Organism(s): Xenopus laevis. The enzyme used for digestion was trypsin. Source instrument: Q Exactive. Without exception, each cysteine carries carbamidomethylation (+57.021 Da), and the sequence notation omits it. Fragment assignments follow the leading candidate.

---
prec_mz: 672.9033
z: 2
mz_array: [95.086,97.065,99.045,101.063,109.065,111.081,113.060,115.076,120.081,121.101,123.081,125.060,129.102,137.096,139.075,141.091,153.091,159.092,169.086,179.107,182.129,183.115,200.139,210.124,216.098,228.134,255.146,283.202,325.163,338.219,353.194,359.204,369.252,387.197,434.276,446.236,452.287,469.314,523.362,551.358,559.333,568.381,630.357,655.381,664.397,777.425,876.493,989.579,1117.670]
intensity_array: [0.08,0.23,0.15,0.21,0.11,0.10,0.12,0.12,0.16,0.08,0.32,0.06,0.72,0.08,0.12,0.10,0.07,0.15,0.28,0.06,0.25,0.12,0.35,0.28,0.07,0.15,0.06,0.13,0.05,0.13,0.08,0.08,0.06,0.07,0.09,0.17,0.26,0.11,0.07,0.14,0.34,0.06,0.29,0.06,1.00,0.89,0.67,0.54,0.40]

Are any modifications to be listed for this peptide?
Nope.

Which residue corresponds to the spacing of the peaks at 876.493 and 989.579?
The gap comes to 113.086. The residue that fits is leucine or isoleucine (L/I), residue mass 113.084.

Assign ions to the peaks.
120.081 = imm F, 200.139 = a2, 210.124 = b2-H2O, 228.134 = b2, 255.146 = y2-NH3, 338.219 = b3-H2O, 359.204 = y3, 446.236 = y4, 452.287 = b4-NH3, 469.314 = b4, 551.358 = b5-NH3, 568.381 = b5, 630.357 = y6, 777.425 = y7, 876.493 = y8, 989.579 = y9, 1117.670 = y10

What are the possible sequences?
QVKLVFALSSPR - 99%

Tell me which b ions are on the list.
b2, b4 and b5.

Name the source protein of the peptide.
Vitellogenin-A2 (P18709), residues 1469 to 1480; the same sequence is also encoded elsewhere (other genes: 1).

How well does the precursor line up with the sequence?
A theoretical m/z of 672.9035 puts the error at -0.4 ppm.